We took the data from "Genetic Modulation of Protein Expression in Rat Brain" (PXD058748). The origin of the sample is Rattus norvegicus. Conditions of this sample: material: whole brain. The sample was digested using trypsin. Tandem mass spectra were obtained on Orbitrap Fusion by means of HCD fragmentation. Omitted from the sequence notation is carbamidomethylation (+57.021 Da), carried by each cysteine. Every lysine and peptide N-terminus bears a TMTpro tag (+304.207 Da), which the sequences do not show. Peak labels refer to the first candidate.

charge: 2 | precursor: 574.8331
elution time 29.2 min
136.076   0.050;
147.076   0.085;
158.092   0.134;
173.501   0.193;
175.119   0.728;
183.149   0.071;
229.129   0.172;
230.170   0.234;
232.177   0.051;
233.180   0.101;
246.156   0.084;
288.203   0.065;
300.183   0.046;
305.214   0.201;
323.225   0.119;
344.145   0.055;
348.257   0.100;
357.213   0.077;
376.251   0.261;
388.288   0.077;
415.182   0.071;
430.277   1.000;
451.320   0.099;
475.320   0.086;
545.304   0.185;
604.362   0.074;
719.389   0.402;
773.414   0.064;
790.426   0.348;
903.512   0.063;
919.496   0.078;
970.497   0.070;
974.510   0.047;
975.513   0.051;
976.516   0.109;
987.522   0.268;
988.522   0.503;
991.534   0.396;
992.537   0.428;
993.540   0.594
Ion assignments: 430.277 (y4), 175.119 (y1), 719.389 (b4), 790.426 (b5), 376.251 (b1), 305.214 (cleaved tag), 545.304 (y5), 229.129 (y2-NH3), 158.092 (y1-NH3), 348.257 (a1), 475.320 (b2), 246.156 (y2), 604.362 (b3), 415.182 (int VEDA), 773.414 (y7), 903.512 (b6), 344.145 (int VED)
Possible sequences:
  AVEDAIAR (0.99)
Mods: only the fixed ones
Precursor mass error: -0.5 ppm
Matched intensity: 51%
Backbone bonds with an ion: 7 of 7
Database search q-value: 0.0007
Observed mass: 1147.652 Da
Residues whose order the peaks leave open: none